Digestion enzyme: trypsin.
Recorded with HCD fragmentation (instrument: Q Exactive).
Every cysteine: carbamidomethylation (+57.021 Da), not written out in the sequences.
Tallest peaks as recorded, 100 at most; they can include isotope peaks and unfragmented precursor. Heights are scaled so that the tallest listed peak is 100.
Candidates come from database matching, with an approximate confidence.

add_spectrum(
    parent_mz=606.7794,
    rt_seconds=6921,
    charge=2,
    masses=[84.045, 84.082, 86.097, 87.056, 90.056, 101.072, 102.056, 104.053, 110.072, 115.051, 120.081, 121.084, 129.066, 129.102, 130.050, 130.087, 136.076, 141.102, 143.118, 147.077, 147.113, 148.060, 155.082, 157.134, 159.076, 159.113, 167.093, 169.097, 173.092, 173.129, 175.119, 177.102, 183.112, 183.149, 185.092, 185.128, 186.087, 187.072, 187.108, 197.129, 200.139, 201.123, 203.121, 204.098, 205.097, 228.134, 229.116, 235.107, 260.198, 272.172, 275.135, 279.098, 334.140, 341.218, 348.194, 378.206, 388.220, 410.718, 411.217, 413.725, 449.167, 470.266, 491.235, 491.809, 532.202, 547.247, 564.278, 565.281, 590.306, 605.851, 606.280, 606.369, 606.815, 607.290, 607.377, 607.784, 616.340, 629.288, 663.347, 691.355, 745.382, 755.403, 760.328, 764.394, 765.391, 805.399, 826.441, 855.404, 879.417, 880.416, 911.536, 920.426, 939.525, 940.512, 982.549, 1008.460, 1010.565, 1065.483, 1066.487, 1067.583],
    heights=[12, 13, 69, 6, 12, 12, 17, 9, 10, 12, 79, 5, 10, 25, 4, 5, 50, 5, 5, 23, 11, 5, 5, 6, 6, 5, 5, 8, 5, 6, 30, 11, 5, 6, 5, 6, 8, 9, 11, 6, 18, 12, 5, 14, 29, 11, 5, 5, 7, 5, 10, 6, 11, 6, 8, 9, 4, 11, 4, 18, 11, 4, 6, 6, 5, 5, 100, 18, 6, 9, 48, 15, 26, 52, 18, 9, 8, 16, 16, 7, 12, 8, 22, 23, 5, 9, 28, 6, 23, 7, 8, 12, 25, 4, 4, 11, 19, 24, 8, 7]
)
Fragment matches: 175.119 y1 | 564.278 y4 | 663.347 y5 | 764.394 y6 | 879.417 y7 | 1008.460 y8 | 1065.483 y9 | 205.097 b2 | 334.140 b3 | 449.167 b4 | 547.247 y4-NH3 | 532.202 b5-H2O | 177.102 a2 | 84.045 immonium E-H2O | 102.056 immonium E | 120.081 immonium F | 136.076 immonium Y | 121.084 immonium F isotope | 565.281 y4 isotope | 765.391 y6 isotope | 880.416 y7 isotope | 1066.487 y9 isotope
Candidates:
1. FGEDTVPYER, probability 99%
Modified residues: none
Molecular formula: C54H77N13O19
Theoretical neutral mass: 1211.5459 Da
Error: -1.3 ppm
Bond coverage: 7 of 9
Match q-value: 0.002